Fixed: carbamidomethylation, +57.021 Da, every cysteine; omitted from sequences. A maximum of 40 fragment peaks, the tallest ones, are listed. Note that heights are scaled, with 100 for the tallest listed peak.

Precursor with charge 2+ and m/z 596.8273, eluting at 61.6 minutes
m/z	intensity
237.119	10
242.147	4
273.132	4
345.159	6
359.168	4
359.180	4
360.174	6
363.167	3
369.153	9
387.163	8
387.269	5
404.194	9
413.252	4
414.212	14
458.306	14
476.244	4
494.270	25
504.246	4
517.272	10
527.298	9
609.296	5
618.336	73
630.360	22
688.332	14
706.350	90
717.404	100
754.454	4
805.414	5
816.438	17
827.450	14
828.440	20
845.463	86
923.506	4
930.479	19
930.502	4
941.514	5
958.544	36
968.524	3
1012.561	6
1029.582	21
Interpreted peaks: 242.147 [int(LQ)] | 345.159 [int(CAL)] | 387.269 [y3] | 458.306 [y4] | 476.244 [b4] | 618.336 [y5] | 717.404 [y6] | 828.440 [y7-NH3] | 845.463 [y7] | 941.514 [y8-NH3] | 958.544 [y8] | 1012.561 [y9-NH3] | 1029.582 [y9]
Proposed sequence: YALQVCALVR
Confidence in the match: secure, 99%
Lower-ranked matches: none close
PTMs: only the fixed ones
Calculated monoisotopic mass: 1191.6434 Da
Precursor mass error: -2.8 ppm
Share of listed intensity explained: 54%
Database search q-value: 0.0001
Neutral mass: 1191.640 Da
Residues whose order the peaks leave open: L8-R10
Looks chimeric with: TYNWLLCPK (2+), giving 404.194 [y3] | 630.360 [y5] | 816.438 [y6] | 930.479 [y7]

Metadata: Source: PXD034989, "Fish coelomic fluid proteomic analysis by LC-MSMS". The proteins underwent trypsin digestion. These spectra were measured on timsTOF Pro.